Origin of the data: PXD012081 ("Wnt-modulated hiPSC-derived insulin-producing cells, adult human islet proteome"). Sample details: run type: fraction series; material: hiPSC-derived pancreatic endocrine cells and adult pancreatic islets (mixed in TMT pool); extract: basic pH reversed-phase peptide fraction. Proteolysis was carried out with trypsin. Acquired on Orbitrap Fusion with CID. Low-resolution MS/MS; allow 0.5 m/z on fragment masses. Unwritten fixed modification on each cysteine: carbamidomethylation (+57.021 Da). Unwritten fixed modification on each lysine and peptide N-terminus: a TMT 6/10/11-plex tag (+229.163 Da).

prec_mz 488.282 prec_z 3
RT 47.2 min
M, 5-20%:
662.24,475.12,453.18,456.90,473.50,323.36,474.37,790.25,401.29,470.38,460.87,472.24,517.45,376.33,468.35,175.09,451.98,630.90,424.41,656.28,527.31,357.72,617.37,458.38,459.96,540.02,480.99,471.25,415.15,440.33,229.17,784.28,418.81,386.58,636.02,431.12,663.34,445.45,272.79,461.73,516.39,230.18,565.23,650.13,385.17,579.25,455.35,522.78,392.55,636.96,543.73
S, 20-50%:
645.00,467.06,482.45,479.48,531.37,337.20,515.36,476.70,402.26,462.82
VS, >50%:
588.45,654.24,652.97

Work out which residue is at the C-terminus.
The residue is arginine (R).

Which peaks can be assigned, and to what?
y1 = 175.09; y3 = 402.26; y4 = 515.36; y5 = 662.24; y6 = 790.25; b2++ = 229.17; b4++ = 337.20; b5++ = 401.29; b6++ = 475.12; b7++ = 531.37; b8++ = 588.45; b9++ = 645.00; y3-NH3 = 385.17; b4-NH3 = 656.28; precursor-H2O+++ = 482.45; y4 M+1 = 516.39; y5 M+1 = 663.34

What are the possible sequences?
ARSEQFINLR
Confidence in the match: 99%

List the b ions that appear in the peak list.
b2, b4, b5, b6, b7, b8 and b9.